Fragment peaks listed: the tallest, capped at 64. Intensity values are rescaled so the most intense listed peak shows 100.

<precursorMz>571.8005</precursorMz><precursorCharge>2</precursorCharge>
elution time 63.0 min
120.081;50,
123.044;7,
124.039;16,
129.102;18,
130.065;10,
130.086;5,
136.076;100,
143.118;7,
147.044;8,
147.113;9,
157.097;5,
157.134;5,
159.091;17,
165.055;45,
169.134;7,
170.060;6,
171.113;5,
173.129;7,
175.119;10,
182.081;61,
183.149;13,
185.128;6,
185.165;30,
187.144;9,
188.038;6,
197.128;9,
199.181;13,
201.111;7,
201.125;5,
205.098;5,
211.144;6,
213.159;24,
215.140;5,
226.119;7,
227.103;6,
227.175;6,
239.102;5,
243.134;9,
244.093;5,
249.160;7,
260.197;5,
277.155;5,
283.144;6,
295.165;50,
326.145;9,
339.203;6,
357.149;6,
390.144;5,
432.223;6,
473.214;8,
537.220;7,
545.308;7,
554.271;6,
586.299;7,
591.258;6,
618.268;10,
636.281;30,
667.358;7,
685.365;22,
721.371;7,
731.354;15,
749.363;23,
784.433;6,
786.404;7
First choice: GM[Oxidation]GGAFVLVLY
P(correct): 0.99
Modified residues: oxidation on M2; Elemental formula: C54H83N11O14S; Theoretical neutral mass: 1141.5842 Da; Precursor error: +2.0 ppm; Cleavages seen: 5 of 10; Precursor neutral mass: 1141.586 Da; Residues whose order the peaks leave open: G1-A5, F6-V7
Matched peaks:
120.081;50 F immonium,
123.044;7 unknown,
124.039;16 unknown,
129.102;18 unknown,
130.065;10 unknown,
130.086;5 unknown,
136.076;100 Y immonium,
143.118;7 unknown,
147.044;8 unknown,
147.113;9 unknown,
157.097;5 unknown,
157.134;5 unknown,
159.091;17 unknown,
165.055;45 unknown,
169.134;7 unknown,
170.060;6 unknown,
171.113;5 unknown,
173.129;7 unknown,
175.119;10 unknown,
182.081;61 y1+,
183.149;13 unknown,
185.128;6 unknown,
185.165;30 int VL-CO,
187.144;9 unknown,
188.038;6 unknown,
197.128;9 unknown,
199.181;13 unknown,
201.111;7 unknown,
201.125;5 unknown,
205.098;5 unknown,
211.144;6 unknown,
213.159;24 int VL,
215.140;5 unknown,
226.119;7 unknown,
227.103;6 unknown,
227.175;6 unknown,
239.102;5 unknown,
243.134;9 unknown,
244.093;5 unknown,
249.160;7 unknown,
260.197;5 unknown,
277.155;5 y2-H2O+,
283.144;6 unknown,
295.165;50 y2+,
326.145;9 b5-CH4SO+,
339.203;6 unknown,
357.149;6 unknown,
390.144;5 b5+,
432.223;6 unknown,
473.214;8 b6-CH4SO+,
537.220;7 unknown,
545.308;7 unknown,
554.271;6 unknown,
586.299;7 unknown,
591.258;6 unknown,
618.268;10 b7-H2O+,
636.281;30 b7+,
667.358;7 unknown,
685.365;22 b8-CH4SO+,
721.371;7 a8+,
731.354;15 b8-H2O+,
749.363;23 b8+,
784.433;6 b9-CH4SO+,
786.404;7 unknown

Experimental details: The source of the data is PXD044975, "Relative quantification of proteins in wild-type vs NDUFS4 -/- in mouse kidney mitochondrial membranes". Sample origin: Mus musculus. Sample details: material: kidney mitochondrial membranes; genotype: wild type; health: healthy; time: age 4-5 weeks. Proteolysis: trypsin. The mass spectrometer used was Q Exactive HF, with HCD as the fragmentation method.